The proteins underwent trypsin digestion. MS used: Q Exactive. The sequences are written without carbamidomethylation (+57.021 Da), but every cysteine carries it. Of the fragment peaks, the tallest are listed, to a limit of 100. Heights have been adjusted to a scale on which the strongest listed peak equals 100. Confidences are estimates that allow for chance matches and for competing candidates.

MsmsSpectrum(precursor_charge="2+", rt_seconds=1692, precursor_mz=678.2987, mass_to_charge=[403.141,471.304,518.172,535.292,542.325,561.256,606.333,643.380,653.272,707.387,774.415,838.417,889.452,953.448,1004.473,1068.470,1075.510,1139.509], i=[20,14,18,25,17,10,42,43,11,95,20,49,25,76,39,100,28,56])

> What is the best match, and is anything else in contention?
DTADDMTAM[Oxidation]VAAK, probability 0.99

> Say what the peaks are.
535.29 y5, 606.33 y6, 707.39 y7, 838.42 y8, 953.45 y9, 1068.47 y10, 1139.51 y11, 403.14 b4, 518.17 b5, 643.38 y7-CH4SO, 774.42 y8-CH4SO, 889.45 y9-CH4SO, 1004.47 y10-CH4SO, 1075.51 y11-CH4SO, 561.26 y11-H2O++

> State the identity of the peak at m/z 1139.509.
The ion observed at m/z 1139.509 is y11. It represents the last 11 residues (ADDMTAMVAAK), charge 1+.

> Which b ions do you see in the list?
b4 and b5.

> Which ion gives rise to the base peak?
The annotation at m/z 1068.470 is y10, which stands for the last 10 residues (DDMTAMVAAK), charge 1+.